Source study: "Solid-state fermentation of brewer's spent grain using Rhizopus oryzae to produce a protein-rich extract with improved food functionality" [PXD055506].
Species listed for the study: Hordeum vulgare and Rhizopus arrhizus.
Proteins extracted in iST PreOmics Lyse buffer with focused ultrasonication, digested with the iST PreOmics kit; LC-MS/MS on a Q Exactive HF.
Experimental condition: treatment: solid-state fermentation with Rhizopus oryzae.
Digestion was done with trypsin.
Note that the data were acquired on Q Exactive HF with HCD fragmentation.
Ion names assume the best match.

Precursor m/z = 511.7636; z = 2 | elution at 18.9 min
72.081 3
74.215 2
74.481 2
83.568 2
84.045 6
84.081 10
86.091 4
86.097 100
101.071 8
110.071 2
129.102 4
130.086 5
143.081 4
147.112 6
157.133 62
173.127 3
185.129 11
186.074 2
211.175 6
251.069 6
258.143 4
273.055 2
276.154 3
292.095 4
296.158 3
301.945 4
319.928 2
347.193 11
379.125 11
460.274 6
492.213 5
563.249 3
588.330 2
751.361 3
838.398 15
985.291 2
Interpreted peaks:
y1 +K	147.112
y2 +E	276.154
y3 +A	347.193
y4 +L	460.274
y5 +Q	588.330
y6 +M[Dioxidation]	751.361
y7 +S	838.398
b2 +AL	185.129
b5 +SM[Dioxidation]Q	563.249
y1-H2O	129.102
y1-NH3	130.086
y2-H2O	258.143
a2	157.133
int SM[Dioxidation]	251.069
int M[Dioxidation]Q	292.095
int SM[Dioxidation]Q	379.125
int LSM[Dioxidation]Q	492.213
Imm-E-H2O	84.045
Imm-K-NH3	84.081
Imm-L/I	86.097
Imm-Q	101.071
Peptide call: ALSM[Dioxidation]QLAEK (0.90)
Elemental formula: C42H75N11O16S
Calculated mass: 1021.5114 Da
Bonds covered: 7 of 8
Organism: Hordeum vulgare
Order not shown by the fragments: A1-L2